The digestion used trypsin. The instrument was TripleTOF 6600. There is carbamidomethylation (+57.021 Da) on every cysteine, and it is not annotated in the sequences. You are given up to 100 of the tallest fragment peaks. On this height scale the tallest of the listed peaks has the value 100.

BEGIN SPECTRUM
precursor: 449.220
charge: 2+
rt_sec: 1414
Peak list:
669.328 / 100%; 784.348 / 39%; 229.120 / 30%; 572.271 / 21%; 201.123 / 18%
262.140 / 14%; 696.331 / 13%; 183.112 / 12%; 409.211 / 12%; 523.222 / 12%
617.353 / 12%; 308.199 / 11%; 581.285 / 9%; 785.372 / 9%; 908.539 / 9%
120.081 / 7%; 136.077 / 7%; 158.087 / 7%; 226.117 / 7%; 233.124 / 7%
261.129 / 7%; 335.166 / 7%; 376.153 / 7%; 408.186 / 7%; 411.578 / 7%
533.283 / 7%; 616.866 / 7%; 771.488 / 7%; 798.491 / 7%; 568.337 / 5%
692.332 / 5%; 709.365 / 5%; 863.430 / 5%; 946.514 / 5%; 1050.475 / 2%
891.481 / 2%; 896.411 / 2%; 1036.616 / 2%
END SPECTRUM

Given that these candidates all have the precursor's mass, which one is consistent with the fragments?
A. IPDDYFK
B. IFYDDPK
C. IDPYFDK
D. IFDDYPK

Answer C: IDPYFDK. b and y ions that find a matching peak: 2 for A, 1 for B, 7 for C and 1 for D.

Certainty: 0.95
What each peak is: immonium F = 120.081 | immonium Y = 136.077 | a2 = 201.123 | b2 = 229.120 | y2 = 262.140 | y5++ = 335.166 | int DPY = 376.153 | y3 = 409.211 | int DPYF = 523.222 | y4 = 572.271 | y5 = 669.328 | y6 = 784.348